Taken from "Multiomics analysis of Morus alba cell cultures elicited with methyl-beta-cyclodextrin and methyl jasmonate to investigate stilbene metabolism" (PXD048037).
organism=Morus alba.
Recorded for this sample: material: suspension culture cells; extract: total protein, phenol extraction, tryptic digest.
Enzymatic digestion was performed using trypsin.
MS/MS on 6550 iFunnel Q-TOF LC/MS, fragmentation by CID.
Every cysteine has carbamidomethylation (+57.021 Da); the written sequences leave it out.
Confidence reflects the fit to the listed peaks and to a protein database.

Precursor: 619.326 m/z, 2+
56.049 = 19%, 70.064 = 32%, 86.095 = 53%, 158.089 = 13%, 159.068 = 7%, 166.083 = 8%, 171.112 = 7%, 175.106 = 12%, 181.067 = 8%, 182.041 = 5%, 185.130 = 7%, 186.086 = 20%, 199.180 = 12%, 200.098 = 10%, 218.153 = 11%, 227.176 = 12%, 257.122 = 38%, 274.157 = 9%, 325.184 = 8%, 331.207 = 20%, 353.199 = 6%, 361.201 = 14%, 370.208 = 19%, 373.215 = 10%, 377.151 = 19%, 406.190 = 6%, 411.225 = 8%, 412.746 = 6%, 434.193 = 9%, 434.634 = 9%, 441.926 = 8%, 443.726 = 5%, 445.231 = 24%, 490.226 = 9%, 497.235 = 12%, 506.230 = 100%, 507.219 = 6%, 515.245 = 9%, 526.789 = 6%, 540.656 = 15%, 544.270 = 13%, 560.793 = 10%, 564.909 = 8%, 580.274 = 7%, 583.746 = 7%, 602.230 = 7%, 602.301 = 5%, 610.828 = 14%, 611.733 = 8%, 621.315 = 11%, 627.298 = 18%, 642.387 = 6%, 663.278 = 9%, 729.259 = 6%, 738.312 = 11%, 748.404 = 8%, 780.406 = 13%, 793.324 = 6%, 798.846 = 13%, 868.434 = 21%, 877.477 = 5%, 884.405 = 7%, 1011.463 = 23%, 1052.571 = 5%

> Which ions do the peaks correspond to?
* 86.095 = Imm-L/I
* 186.086 = b2
* 257.122 = b3
* 361.201 = y2
* 370.208 = b4
* 526.789 = y8++
* 627.298 = y4
* 748.404 = b7
* 868.434 = y6
* 1052.571 = y8

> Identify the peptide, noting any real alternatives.
ANALIQHEWR - 0.98

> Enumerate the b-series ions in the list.
b2, b3, b4 and b7.

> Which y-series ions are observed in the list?
y2, y4, y6 and y8.

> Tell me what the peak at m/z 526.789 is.
The peak at m/z 526.789 is y8++: the last 8 residues (ALIQHEWR), charge 2+.